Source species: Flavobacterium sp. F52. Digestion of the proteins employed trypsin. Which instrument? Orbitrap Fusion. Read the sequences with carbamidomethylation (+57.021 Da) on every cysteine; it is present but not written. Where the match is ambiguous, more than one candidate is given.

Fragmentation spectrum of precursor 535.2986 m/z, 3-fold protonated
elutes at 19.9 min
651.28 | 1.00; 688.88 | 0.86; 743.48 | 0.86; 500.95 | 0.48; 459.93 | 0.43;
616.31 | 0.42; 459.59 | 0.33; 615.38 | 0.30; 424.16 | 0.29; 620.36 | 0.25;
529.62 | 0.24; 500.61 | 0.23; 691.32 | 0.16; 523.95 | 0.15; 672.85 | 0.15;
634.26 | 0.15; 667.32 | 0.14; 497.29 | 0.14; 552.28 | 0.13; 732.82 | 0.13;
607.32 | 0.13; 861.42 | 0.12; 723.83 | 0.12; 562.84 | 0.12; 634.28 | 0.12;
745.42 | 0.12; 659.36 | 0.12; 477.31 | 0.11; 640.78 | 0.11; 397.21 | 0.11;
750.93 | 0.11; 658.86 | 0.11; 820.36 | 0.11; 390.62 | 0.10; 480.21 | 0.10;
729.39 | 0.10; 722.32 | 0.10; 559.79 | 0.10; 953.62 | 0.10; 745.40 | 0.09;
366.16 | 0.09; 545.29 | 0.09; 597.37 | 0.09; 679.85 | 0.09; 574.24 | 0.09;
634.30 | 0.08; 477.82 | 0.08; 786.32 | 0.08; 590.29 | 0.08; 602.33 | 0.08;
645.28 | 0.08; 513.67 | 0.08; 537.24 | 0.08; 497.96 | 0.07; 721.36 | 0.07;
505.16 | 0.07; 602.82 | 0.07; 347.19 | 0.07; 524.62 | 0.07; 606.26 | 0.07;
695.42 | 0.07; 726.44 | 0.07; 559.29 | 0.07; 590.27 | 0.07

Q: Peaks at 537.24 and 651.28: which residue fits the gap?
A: They sit 114.04 apart, and that matches asparagine (N) (residue mass 114.04).

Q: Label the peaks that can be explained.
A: 651.28 (b_6) | 688.88 (y_12²⁺) | 743.48 (y_6) | 459.93 (y_12³⁺ 13C) | 616.31 (b_11²⁺) | 459.59 (y_12³⁺) | 615.38 (y_5) | 424.16 (internal HDGN) | 620.36 (y_11²⁺) | 529.62 (precursor-NH3³⁺) | 672.85 (b_12²⁺) | 634.26 (b_6-NH3) | 497.29 (y_13³⁺) | 552.28 (b_10²⁺) | 861.42 (b_8) | 562.84 (y_10²⁺) | 745.42 (y_13²⁺) | 477.31 (y_8²⁺) | 480.21 (b_4) | 729.39 (b_13²⁺) | 953.62 (y_8) | 366.16 (b_7-NH3²⁺) | 537.24 (b_5) | 726.44 (y_6-NH3)

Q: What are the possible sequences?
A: NLHDGNPIKNQLIK, very strong, 99%